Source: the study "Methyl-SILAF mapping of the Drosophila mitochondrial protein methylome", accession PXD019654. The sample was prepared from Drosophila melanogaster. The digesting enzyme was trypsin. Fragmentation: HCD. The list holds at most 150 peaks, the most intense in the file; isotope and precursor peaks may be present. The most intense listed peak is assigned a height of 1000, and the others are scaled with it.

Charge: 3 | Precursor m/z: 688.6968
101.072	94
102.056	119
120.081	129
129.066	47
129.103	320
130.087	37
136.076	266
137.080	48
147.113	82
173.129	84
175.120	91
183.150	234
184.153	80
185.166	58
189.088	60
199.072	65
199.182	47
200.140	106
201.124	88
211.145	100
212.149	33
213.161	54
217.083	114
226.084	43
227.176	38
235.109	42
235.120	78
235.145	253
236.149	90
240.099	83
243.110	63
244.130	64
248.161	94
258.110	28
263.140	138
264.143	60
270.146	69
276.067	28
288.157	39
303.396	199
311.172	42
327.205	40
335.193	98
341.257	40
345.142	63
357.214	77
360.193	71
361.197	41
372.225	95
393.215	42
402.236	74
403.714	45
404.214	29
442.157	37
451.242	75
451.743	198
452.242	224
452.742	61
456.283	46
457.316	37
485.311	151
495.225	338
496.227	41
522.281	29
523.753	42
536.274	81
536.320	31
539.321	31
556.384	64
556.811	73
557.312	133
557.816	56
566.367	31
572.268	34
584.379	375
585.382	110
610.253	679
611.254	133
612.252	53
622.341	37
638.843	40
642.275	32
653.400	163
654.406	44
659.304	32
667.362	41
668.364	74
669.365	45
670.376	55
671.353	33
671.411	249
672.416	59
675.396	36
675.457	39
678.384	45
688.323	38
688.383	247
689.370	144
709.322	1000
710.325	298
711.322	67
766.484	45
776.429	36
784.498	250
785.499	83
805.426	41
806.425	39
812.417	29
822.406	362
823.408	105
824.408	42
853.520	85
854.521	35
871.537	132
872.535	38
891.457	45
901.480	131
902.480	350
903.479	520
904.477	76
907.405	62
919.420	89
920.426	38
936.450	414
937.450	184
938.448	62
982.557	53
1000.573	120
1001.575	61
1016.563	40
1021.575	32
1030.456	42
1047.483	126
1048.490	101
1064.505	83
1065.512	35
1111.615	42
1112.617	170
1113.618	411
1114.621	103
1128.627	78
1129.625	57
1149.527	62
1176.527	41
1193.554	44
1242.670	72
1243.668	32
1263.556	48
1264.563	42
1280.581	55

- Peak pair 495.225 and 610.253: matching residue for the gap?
  Gap of 115.028 observed, consistent with residue mass 115.027 for aspartate (D).

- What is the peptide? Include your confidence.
  KSGVLVSLSEQNLVDC(cam)STK - 99%

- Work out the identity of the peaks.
  - y1, 147.113
- y2, 248.161
- y3, 335.193
- y4, 495.225
- y5, 610.253
- y6, 709.322
- y7, 822.406
- y8, 936.450
- y9, 1064.505
- y10, 1193.554
- y11, 1280.581
- b4, 372.225
- b5, 485.311
- b6, 584.379
- b7, 671.411
- b8, 784.498
- b9, 871.537
- b10, 1000.573
- b11, 1128.627
- b12, 1242.670
- b13^2, 678.384
- y1-H2O, 129.103
- y1-NH3, 130.087
- y8-NH3, 919.420
- y9-NH3, 1047.483
- y9-H2O^2, 523.753
- y10-NH3, 1176.527
- y11-NH3, 1263.556
- b6-H2O, 566.367
- b7-H2O, 653.400
- b7-H2O^2, 327.205
- b8-H2O, 766.484
- b9-H2O, 853.520
- b10-H2O, 982.557
- b11-NH3, 1111.615
- b15-H2O^2, 776.429
- a5, 457.316
- a6, 556.384
- internal SL-CO, 173.129
- internal VL-CO, 185.166
- internal ST, 189.088
- internal SE-H2O, 199.072
- internal SL, 201.124
- internal VL, 213.161
- internal SE, 217.083
- internal EQ-H2O, 240.099
- internal QN, 243.110
- internal SGV, 244.130
- internal EQ, 258.110
- internal SLS-H2O, 270.146
- internal DC(cam), 276.067
- internal SLS, 288.157
- internal SEQ, 345.142
- internal SGVL, 357.214
- immonium Q, 101.072
- immonium E, 102.056
- y4 iso1, 496.227
- b6 iso1, 585.382
- y5 iso1, 611.254
- y5 iso2, 612.252
- b7-H2O iso1, 654.406
- b7 iso1, 672.416
- y6 iso1, 710.325
- y6 iso2, 711.322
- b8 iso1, 785.499
- y7 iso1, 823.408
- y7 iso2, 824.408
- b9-H2O iso1, 854.521
- b9 iso1, 872.535
- y8-NH3 iso1, 920.426
- y8 iso1, 937.450
- y8 iso2, 938.448
- b10 iso1, 1001.575
- y9-NH3 iso1, 1048.490
- y9 iso1, 1065.512
- b11 iso1, 1129.625
- b12 iso1, 1243.668
- y11-NH3 iso1, 1264.563
Likely also present: VYPLPHMYVVR (2+), giving y1 175.120, b2 263.140, b3 360.193, y4 536.320, y5 667.362, y7 901.480